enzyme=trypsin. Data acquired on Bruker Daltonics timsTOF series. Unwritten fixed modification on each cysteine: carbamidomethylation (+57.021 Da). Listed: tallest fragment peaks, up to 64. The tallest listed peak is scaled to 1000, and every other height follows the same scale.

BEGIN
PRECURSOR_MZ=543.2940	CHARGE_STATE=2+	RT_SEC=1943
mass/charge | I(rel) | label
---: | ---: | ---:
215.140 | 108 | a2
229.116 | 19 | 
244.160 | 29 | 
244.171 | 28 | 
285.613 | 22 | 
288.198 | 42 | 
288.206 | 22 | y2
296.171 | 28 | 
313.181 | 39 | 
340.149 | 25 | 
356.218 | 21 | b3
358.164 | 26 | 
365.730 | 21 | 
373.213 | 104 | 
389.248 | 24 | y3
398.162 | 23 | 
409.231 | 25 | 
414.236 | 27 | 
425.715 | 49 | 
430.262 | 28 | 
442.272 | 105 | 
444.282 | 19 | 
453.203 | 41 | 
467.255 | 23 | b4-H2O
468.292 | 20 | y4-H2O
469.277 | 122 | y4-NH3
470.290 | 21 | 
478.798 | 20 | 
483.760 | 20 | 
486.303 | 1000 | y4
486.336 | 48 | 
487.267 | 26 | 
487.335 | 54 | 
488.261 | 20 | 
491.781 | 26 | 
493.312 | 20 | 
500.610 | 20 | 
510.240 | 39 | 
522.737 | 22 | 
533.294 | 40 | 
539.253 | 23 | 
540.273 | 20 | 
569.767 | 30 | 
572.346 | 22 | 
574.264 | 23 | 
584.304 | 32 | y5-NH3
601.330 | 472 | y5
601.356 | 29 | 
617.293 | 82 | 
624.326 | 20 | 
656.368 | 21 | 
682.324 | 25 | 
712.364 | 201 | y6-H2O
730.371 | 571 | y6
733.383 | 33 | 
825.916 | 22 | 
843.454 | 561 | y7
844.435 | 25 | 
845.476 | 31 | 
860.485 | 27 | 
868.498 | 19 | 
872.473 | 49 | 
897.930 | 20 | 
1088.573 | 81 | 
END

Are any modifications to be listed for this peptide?
None to report.

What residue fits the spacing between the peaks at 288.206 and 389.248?
gap=101.042; residue=threonine (T); residue mass=101.048

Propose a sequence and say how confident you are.
ELLEDPTRL
Chance of being right: 99%

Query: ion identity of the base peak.
The identity of the m/z 486.303 peak is y4: the last 4 residues (PTRL), charge 1+.

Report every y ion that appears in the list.
y2, y3, y4, y5, y6 and y7.

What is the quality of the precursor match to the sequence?
From the calculated m/z, 543.2955, an error of -2.8 ppm follows.

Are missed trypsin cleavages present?
The number of missed sites is 1: after R8.